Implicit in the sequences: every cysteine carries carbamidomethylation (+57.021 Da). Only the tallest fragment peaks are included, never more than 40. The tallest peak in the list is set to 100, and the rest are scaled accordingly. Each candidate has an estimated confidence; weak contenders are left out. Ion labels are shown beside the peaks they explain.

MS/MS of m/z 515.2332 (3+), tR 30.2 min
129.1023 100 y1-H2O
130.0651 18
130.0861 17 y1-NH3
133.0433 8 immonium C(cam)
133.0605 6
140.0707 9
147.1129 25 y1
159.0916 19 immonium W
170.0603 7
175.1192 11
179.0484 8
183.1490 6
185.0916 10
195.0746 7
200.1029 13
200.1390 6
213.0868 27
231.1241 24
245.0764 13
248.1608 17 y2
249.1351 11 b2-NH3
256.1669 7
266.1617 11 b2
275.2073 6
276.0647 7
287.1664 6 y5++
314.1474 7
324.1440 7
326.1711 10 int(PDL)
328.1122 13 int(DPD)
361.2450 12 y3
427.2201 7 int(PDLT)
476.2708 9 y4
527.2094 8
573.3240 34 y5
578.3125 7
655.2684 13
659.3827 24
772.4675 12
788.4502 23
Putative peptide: KHWEDCDPDLTK (near certain)
Elemental formula: C66H98N18O23S; Monoisotopic mass: 1542.6773 Da; Mass error: +0.3 ppm; Share of listed intensity explained: 51%; Backbone bonds with an ion: 6 of 11; Precursor neutral mass: 1542.678 Da; Order taken from the database: K1-H2, W3-D7

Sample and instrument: Digest: trypsin. Instrument used: Q Exactive.